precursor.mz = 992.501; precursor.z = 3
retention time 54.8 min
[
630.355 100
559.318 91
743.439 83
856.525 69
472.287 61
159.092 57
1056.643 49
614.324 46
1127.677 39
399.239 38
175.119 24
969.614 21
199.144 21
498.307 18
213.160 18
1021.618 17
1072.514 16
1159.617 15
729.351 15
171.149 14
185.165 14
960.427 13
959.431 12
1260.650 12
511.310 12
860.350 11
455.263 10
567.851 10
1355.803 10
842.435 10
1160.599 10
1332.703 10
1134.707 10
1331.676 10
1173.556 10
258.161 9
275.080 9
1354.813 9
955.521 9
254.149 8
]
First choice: VLWVGDC(cam)ELTNSSC(cam)GGLASLLLASPSLR
Estimated probability: 0.99
Close rivals: -
Matched intensity: 75%
Organism: Bos taurus
Precursor neutral mass: 2974.481 Da
What each peak is: W immonium (159.092); y(1) (175.119); a(2) (185.165); b(2) (213.160); internal-C(cam)GG (275.080); b(3) (399.239); y(4)-NH3 (455.263); y(4) (472.287); b(4) (498.307); y(5) (559.318); y(6) (630.355); y(7) (743.439); y(8) (856.525); b(8) (959.431); b(8) isotope (960.427); y(9) (969.614); y(10) (1056.643); b(9) (1072.514); y(11) (1127.677); b(10) (1173.556); y(14) (1354.813)

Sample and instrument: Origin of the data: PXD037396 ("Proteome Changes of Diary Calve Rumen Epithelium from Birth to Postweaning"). Sample species: Bos taurus. Conditions of this sample: strain: Holstein; material: rumen epithelium. Enzymatic digestion was performed using trypsin. Run on Q Exactive HF, fragmented with HCD.